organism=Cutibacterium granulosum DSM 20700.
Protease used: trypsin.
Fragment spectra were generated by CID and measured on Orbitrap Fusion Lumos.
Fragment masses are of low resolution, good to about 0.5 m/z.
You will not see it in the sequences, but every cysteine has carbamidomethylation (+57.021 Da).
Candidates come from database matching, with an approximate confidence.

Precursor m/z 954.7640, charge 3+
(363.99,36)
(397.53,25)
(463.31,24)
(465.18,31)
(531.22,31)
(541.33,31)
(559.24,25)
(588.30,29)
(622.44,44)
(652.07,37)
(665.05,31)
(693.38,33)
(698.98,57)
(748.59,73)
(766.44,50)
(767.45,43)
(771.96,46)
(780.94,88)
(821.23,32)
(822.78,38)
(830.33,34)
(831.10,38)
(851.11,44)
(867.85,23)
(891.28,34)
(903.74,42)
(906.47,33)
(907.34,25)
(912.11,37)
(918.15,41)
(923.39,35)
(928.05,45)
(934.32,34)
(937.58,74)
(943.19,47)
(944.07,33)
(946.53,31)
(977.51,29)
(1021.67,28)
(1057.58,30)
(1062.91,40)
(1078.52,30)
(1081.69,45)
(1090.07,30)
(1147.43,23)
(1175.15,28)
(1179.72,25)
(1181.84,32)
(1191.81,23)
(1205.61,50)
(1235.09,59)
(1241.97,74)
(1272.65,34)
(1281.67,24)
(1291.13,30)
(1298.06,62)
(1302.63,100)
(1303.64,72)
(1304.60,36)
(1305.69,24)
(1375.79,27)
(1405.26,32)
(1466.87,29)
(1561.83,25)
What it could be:
1) HM(ox)TIWGN(deam)HSSTQYPDLFHTEVCGK 35%
2) HM(ox)TIWGNHSSTQYPDLFHTEVCGK via the M+1 peak 35%
Measured neutral mass: 2861.270 Da
Annotated peaks for the first candidate: 363.99 (y3), 463.31 (y4), 541.33 (b9++), 652.07 (y11++), 693.38 (y6), 780.94 (b13++), 830.33 (y7), 891.28 (y15++), 977.51 (y8), 1191.81 (b20-H2O++), 1205.61 (y10), 1302.63 (y11), 1303.64 (y11 isotope)